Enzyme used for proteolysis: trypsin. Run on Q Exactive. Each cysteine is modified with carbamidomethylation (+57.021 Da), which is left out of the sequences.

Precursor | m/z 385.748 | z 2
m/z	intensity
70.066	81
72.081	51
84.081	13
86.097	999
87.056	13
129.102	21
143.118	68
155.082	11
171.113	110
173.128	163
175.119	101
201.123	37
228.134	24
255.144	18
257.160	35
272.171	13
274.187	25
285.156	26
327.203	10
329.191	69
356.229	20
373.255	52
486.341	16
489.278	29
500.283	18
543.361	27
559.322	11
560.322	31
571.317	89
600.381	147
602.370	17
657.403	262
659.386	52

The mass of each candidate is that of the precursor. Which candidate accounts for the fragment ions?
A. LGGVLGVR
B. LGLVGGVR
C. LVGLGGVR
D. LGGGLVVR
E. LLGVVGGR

D, which is LGGGLVVR. The number of matched b and y ions is 8 for A, 5 for B, 3 for C, 10 for D and 2 for E.

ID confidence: very strong
What each peak is:
| m/z | ion |
|---|---|
| 175.119 | y1 |
| 274.187 | y2 |
| 373.255 | y3 |
| 486.341 | y4 |
| 543.361 | y5 |
| 600.381 | y6 |
| 657.403 | y7 |
| 171.113 | b2 |
| 228.134 | b3 |
| 285.156 | b4 |
| 257.160 | y2-NH3 |
| 356.229 | y3-NH3 |
| 143.118 | a2 |
| 327.203 | internal GGLV |
| 72.081 | immonium V |
| 86.097 | immonium L/I |